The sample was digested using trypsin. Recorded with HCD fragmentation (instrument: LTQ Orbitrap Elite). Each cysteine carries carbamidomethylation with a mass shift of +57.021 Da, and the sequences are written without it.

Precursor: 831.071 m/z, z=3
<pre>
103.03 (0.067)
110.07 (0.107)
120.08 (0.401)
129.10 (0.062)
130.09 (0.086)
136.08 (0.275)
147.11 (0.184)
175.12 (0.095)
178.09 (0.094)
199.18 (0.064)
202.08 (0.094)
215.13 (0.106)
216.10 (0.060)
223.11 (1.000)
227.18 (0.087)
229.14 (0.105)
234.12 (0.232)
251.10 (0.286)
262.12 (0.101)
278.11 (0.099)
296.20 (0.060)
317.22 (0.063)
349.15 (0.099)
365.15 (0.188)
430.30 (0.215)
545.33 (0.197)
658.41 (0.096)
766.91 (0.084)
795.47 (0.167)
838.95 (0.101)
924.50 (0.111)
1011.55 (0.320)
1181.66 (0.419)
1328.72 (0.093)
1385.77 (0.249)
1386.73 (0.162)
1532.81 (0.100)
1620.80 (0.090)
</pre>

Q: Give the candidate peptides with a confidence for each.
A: SYNFSDTGSFGFGISEHIDLGIK
Confidence in the match: 90%

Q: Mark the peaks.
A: 147.11 [y1]; 317.22 [y3]; 430.30 [y4]; 545.33 [y5]; 658.41 [y6]; 795.47 [y7]; 1011.55 [y9]; 1181.66 [y11]; 1328.72 [y12]; 1385.77 [y13]; 1532.81 [y14]; 766.91 [y14^2+]; 838.95 [y16^2+]; 251.10 [b2]; 365.15 [b3]; 129.10 [y1-H2O]; 130.09 [y1-NH3]; 223.11 [a2]; 234.12 [internal-NF-CO]; 262.12 [internal-NF]; 278.11 [internal-YN]; 349.15 [internal-NFS]; 110.07 [imm. H]; 120.08 [imm. F]; 136.08 [imm. Y]

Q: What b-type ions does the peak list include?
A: b2 and b3.

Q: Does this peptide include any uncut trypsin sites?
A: Zero.